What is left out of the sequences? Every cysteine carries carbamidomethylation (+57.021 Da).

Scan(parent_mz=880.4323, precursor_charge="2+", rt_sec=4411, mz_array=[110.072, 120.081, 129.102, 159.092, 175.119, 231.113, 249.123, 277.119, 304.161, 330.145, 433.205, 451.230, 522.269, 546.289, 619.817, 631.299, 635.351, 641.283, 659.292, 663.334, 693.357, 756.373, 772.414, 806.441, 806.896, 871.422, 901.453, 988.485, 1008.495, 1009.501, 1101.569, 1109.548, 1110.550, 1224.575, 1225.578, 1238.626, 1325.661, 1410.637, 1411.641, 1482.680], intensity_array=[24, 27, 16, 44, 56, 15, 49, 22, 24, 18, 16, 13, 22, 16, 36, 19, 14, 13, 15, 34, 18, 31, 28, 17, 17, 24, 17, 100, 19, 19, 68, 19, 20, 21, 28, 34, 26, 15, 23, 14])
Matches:
1) FTWSHLSEHLAFER [99%]
Theoretical neutral mass: 1758.8478 Da; Cleavages seen: 13 of 13; From protein: Activator of basal transcription 1 (ABT1, Q9ULW3); Location: 151-164; Organism: Homo sapiens; Observed mass: 1758.850 Da; Order taken from the database: none
Fragment ions: 110.072 immonium H | 120.081 immonium F | 159.092 immonium W | 175.119 y1+ | 231.113 b2-H2O+ | 249.123 b2+ | 277.119 int(FE) | 304.161 y2+ | 451.230 y3+ | 522.269 y4+ | 619.817 y10++ | 631.299 a5+ | 635.351 y5+ | 641.283 b5-H2O+ | 659.292 b5+ | 663.334 y11++ | 756.373 y12++ | 772.414 y6+ | 806.896 y13++ | 871.422 prec-H2O++ | 901.453 y7+ | 988.485 y8+ | 1101.569 y9+ | 1238.626 y10+ | 1325.661 y11+

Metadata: This sample is of Homo sapiens origin. Recorded for this sample: material: bladder tissue; method: LC-MS/MS, Q Exactive HF. Enzyme used for proteolysis: trypsin. Fragmentation by HCD.